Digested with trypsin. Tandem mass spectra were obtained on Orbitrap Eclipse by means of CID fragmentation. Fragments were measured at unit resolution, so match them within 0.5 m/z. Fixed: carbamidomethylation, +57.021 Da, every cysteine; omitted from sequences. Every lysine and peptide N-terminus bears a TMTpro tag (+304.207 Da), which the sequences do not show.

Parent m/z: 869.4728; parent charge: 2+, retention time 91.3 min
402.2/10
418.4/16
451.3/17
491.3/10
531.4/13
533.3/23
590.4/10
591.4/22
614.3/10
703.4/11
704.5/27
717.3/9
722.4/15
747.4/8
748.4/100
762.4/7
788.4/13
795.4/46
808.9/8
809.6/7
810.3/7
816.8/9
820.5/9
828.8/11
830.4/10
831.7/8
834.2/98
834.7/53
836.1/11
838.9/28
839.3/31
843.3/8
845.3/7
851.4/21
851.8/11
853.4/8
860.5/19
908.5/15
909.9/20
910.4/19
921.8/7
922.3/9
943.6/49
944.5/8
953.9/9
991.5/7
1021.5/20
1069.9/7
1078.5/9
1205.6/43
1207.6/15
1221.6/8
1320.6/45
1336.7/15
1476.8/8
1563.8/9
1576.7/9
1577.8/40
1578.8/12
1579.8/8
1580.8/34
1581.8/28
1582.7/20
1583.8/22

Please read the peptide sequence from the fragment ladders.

Precursor neutral mass is 1736.931 Da (m/z 869.4728, charge state 2+).

y ladder (C-terminus first), start = water + proton (19.018):
y 402.2: +383.2 = a gap, left open
y 531.4: +129.2 = E
y 717.3: +185.9 = a gap consistent with W, or A + D, or E + G, or S + V
y 830.4: +113.1 = L/I
y 943.6: +113.2 = L/I
y 1205.6: +262.0 = a gap consistent with D + F, or D + M(+15.99), or M + M, or V + Y
y 1320.6: +115.0 = D
What remains between the final y ion and the whole peptide (MH+)? 417.3 = L/I with the terminal +304.21

b-ion series, N-terminus onward, starting at 1.007 (a proton):
b1 418.4: +417.4 = L/I with the terminal +304.21
b2 533.3: +114.9 = D
b4 795.4: +262.1 = a gap consistent with D + F, or D + M(+15.99), or M + M, or V + Y
b5 908.5: +113.1 = L/I
b6 1021.5: +113.0 = L/I
b7 1078.5: +57.0 = G
b8 1207.6: +129.1 = E
b9 1336.7: +129.1 = E
b 1563.8: +227.1 = a gap consistent with A + R, or L/I + N, or Q + V
From the last b ion up to MH+ less water: 156.1 = R

Result: LD[gap 262.1]LLGEE[gap 227.1]R, incomplete where a mass is shown. L stands for leucine or isoleucine, which have the same mass.

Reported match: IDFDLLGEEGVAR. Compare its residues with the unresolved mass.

FD weighs 262.095, for the gap of 262.1.
GVA weighs 227.127, for the gap of 227.1.
Total: 1736.927 Da calculated, 1736.931 Da from the precursor.

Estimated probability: 99%
Fragment assignments: 402.2 = y(4) | 418.4 = b(1) | 531.4 = y(5) | 533.3 = b(2) | 717.3 = y(7) | 795.4 = b(4) | 830.4 = y(8) | 860.5 = precursor-H2O²⁺ | 908.5 = b(5) | 943.6 = y(9) | 944.5 = y(9)+i | 1021.5 = b(6) | 1078.5 = b(7) | 1205.6 = y(11) | 1207.6 = b(8) | 1320.6 = y(12) | 1336.7 = b(9) | 1563.8 = b(12)